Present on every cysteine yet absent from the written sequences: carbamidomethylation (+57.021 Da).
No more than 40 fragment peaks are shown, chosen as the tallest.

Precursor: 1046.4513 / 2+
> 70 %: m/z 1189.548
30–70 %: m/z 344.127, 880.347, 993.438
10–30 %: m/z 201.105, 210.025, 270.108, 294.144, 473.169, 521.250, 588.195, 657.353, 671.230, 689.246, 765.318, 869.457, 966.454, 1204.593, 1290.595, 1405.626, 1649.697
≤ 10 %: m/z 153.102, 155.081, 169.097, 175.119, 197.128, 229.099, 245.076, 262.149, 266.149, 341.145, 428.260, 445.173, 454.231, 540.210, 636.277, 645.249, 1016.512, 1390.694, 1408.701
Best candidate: (ac)-ATPMDEDTPVIDEDMQSR, probability 99%
Elemental formula: C84H134N22O36S2; Precursor error: +5.2 ppm; Share of listed intensity explained: 72%; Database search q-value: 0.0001; Protein match: E1 ubiquitin-activating enzyme (PANT1444_LOCUS20518, A0A7S0I4P3); Residues: 2-19; Measured neutral mass: 2090.888 Da
Ion assignments: 175.119 [y1]; 197.128 [int PV]; 201.105 [int PM-CO]; 229.099 [int PM]; 245.076 [int DE]; 262.149 [y2]; 294.144 [b3-H2O]; 344.127 [int PMD]; 445.173 [int TPMD]; 473.169 [int PMDE]; 521.250 [y4]; 540.210 [b5-H2O]; 588.195 [int PMDED]; 636.277 [y5]; 689.246 [int PMDEDT]; 765.318 [y6]; 880.347 [y7]; 993.438 [y8]; 1189.548 [y10]; 1290.595 [y11]; 1405.626 [y12]; 1649.697 [y14]

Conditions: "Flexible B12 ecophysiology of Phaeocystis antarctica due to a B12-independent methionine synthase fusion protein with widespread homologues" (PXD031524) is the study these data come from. Sample organism: Phaeocystis antarctica. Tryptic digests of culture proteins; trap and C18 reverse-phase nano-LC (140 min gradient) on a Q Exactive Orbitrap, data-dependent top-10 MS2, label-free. Proteins were digested with trypsin. Acquisition was done on Q Exactive.